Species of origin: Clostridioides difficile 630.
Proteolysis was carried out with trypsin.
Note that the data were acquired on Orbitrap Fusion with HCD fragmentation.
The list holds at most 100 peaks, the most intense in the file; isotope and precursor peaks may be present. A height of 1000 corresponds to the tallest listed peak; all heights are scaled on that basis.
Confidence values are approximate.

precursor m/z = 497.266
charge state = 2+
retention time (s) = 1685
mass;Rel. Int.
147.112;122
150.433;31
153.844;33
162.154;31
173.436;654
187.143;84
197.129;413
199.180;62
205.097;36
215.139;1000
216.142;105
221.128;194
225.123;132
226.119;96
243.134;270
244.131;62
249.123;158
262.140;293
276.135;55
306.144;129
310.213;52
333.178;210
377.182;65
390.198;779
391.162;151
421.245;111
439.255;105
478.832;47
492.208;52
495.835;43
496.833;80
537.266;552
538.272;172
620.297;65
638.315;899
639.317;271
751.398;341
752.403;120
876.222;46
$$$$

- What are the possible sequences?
  ELITFGADK
Certainty: very high, 99%
Alternatives: n/a

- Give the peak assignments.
  y1 at 147.112, int FG at 205.097, a2 at 215.139, a2 isotope at 216.142, int TF-CO at 221.128, b2-H2O at 225.123, b2 at 243.134, y2-H2O at 244.131, int TF at 249.123, y2 at 262.140, int FGA at 276.135, int TFG at 306.144, y3 at 333.178, int TFGA at 377.182, y4 at 390.198, int FGAD at 391.162, b4-H2O at 439.255, y5 at 537.266, y5 isotope at 538.272, y6 at 638.315, y6 isotope at 639.317, y7 at 751.398, y7 isotope at 752.403

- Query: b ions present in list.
  b2.

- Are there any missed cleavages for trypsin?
  It has none.